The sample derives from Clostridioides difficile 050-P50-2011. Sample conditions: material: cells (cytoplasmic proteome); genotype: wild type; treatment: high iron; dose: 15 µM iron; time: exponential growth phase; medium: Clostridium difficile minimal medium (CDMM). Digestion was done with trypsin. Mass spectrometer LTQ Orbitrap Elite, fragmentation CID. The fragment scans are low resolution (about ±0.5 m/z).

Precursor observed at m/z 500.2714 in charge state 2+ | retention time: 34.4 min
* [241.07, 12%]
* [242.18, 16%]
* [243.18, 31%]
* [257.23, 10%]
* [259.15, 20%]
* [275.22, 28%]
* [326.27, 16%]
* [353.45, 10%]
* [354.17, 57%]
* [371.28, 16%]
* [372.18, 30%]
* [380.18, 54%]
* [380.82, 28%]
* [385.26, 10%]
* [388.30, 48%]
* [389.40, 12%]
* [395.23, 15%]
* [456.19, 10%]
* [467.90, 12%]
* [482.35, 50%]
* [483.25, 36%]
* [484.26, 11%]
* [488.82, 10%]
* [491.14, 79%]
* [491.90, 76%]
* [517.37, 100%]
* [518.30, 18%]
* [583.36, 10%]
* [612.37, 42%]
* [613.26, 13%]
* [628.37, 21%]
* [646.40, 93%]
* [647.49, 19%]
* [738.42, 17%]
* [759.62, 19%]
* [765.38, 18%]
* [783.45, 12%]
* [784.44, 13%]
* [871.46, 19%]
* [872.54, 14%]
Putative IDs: {"[-17.0265]-QELEEIKK": "99%"}
Modified residues: cyclisation to pyroglutamate on the N-terminus; Monoisotopic mass: 998.5284 Da; Cleavages seen: 5 of 7; Precursor neutral mass: 998.528 Da; Order taken from the database: Q1-E2
Peak assignments:
* [241.07, 12%] [b2+]
* [242.18, 16%] [unassigned]
* [243.18, 31%] [unassigned]
* [257.23, 10%] [y2-H2O+]
* [259.15, 20%] [y4++]
* [275.22, 28%] [y2+]
* [326.27, 16%] [a3+]
* [353.45, 10%] [unassigned]
* [354.17, 57%] [b3+]
* [371.28, 16%] [y3-NH3+ or y6-H2O++]
* [372.18, 30%] [unassigned]
* [380.18, 54%] [y6++]
* [380.82, 28%] [unassigned]
* [385.26, 10%] [unassigned]
* [388.30, 48%] [y3+]
* [389.40, 12%] [y3+ 13C]
* [395.23, 15%] [unassigned]
* [456.19, 10%] [unassigned]
* [467.90, 12%] [unassigned]
* [482.35, 50%] [unassigned]
* [483.25, 36%] [unassigned]
* [484.26, 11%] [unassigned]
* [488.82, 10%] [unassigned]
* [491.14, 79%] [precursor-H2O++]
* [491.90, 76%] [unassigned]
* [517.37, 100%] [y4+]
* [518.30, 18%] [y4+ 13C]
* [583.36, 10%] [unassigned]
* [612.37, 42%] [b5+]
* [613.26, 13%] [b5+ 13C]
* [628.37, 21%] [y5-H2O+]
* [646.40, 93%] [y5+]
* [647.49, 19%] [y5+ 13C]
* [738.42, 17%] [unassigned]
* [759.62, 19%] [y6+]
* [765.38, 18%] [unassigned]
* [783.45, 12%] [unassigned]
* [784.44, 13%] [unassigned]
* [871.46, 19%] [y7-NH3+]
* [872.54, 14%] [unassigned]